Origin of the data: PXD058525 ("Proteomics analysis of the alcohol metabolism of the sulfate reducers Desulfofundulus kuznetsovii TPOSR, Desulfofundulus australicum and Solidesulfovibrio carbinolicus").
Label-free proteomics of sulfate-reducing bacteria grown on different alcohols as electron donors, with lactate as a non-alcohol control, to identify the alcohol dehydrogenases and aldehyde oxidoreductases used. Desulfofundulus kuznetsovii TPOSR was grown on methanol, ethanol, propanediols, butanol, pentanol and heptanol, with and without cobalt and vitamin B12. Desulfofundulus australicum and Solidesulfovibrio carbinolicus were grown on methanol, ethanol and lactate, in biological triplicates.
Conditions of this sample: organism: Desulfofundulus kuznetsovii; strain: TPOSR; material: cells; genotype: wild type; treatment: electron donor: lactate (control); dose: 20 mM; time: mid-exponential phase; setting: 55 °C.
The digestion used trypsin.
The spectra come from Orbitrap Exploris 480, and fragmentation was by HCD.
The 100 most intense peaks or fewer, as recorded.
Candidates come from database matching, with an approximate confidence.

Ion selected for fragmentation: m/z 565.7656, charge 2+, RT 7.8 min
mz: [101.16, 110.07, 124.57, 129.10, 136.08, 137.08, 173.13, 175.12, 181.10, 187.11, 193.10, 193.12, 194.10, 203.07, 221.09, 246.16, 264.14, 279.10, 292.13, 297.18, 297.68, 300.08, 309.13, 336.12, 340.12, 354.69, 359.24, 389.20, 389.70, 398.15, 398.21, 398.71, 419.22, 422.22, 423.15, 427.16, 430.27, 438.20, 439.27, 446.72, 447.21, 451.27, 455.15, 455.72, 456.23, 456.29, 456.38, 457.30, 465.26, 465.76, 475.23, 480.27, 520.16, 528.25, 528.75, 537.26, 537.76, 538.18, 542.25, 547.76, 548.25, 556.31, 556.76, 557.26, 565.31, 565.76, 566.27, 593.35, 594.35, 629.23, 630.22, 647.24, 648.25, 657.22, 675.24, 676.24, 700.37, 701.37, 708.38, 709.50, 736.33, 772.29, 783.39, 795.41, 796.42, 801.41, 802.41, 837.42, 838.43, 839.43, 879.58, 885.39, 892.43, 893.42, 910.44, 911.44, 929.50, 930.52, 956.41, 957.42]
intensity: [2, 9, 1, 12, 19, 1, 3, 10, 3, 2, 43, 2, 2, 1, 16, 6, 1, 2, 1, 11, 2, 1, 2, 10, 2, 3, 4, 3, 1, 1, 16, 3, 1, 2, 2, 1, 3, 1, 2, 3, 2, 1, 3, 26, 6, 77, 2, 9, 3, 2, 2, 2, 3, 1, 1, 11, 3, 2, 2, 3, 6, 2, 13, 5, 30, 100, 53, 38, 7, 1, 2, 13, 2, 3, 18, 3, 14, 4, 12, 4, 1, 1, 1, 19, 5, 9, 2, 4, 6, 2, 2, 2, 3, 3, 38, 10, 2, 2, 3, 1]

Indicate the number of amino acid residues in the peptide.
Number of residues: 10.

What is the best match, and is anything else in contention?
GYDSDHPLAR
Certainty: 99%
Alternatives: none found

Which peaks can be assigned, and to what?
110.07 -> immonium H, 136.08 -> immonium Y, 137.08 -> immonium Y M+1, 175.12 -> y1, 193.10 -> a2, 194.10 -> a2 M+1, 203.07 -> DS internal, 221.09 -> b2, 246.16 -> y2, 279.10 -> YD internal, 297.18 -> y5^2, 297.68 -> y5^2 M+1, 336.12 -> b3, 340.12 -> SDH internal, 354.69 -> y6^2, 359.24 -> y3, 389.20 -> y7-H2O^2, 398.21 -> y7^2, 398.71 -> y7^2 M+1, 423.15 -> b4, 439.27 -> y4-NH3, 446.72 -> y8-H2O^2, 447.21 -> y8-NH3^2, 455.15 -> DSDH internal, 455.72 -> y8^2, 456.23 -> y8^2 M+1, 456.29 -> y4, 457.30 -> y4 M+1, 520.16 -> b5-H2O, 528.25 -> y9-H2O^2, 528.75 -> y9-H2O^2 M+1, 537.26 -> y9^2, 537.76 -> y9^2 M+1, 538.18 -> b5, 556.76 -> prec-H2O^2, 557.26 -> prec-H2O^2 M+1, 565.76 -> prec^2, 593.35 -> y5, 594.35 -> y5 M+1, 647.24 -> a6, 648.25 -> a6 M+1, 657.22 -> b6-H2O, 675.24 -> b6, 676.24 -> b6 M+1, 708.38 -> y6, 772.29 -> b7, 795.41 -> y7, 796.42 -> y7 M+1, 892.43 -> y8-H2O, 893.42 -> y8-NH3, 910.44 -> y8, 911.44 -> y8 M+1, 956.41 -> b9, 957.42 -> b9 M+1

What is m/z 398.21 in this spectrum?
The signal at m/z 398.21 is annotated y7^2: the last 7 residues (SDHPLAR), charge 2+.

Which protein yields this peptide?
methylmalonyl-CoA mutase (SAMN02745218_00349, A0A1M4TY95, Desulfofundulus australicus), residues 123 to 132 (shared; other genes: 2).